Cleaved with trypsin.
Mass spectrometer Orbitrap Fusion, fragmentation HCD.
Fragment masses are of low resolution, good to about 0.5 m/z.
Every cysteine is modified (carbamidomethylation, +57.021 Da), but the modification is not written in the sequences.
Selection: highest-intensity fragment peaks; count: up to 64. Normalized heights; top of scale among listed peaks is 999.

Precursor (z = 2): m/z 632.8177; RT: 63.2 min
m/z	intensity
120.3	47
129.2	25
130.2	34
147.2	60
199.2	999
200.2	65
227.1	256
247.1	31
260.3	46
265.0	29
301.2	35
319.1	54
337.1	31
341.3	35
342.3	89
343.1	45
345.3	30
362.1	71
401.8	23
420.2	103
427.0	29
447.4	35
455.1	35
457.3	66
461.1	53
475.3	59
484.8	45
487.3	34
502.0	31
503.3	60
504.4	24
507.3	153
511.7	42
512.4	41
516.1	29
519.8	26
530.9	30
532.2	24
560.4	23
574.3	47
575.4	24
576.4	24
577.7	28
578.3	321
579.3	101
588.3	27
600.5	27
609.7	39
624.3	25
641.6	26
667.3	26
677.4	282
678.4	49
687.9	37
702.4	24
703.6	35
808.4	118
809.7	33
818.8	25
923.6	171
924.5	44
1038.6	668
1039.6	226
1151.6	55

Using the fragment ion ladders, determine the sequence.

The precursor, m/z 632.8177 with charge state 2+, has neutral mass 1263.621 Da.

y series, read from the C-terminus, starting from water plus a proton (19.018):
y1 147.2: +128.2 = K/Q
y2 260.3: +113.1 = L/I
y3 420.2: +159.9 = C(+57.02)
y4 507.3: +87.1 = S
y5 578.3: +71.0 = A
y6 677.4: +99.1 = V
y7 808.4: +131.0 = M
y8 923.6: +115.2 = D
y9 1038.6: +115.0 = D
y10 1151.6: +113.0 = L/I
Spacing between the final y ion and MH+: 113.0 = L/I

b series, N-terminal end first, starting from the mass of a proton (1.007):
b2 227.1: +226.1 = a gap consistent with E + P, or L/I + L/I
b3 342.3: +115.2 = D
b4 457.3: +115.0 = D
b5 588.3: +131.0 = M

The spectrum matches LIDDMVASCLK, whose calculated mass is 1263.620 Da. The mass differences alone cannot distinguish L from I or K from Q.

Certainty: very high
Fragment matches:
147.2 → y1
260.3 → y2
420.2 → y3
507.3 → y4
578.3 → y5
677.4 → y6
808.4 → y7
923.6 → y8
1038.6 → y9
519.8 → y9^2
1151.6 → y10
227.1 → b2
342.3 → b3
457.3 → b4
588.3 → b5
129.2 → y1-H2O
130.2 → y1-NH3
199.2 → a2
579.3 → y5+i
678.4 → y6+i
924.5 → y8+i
1039.6 → y9+i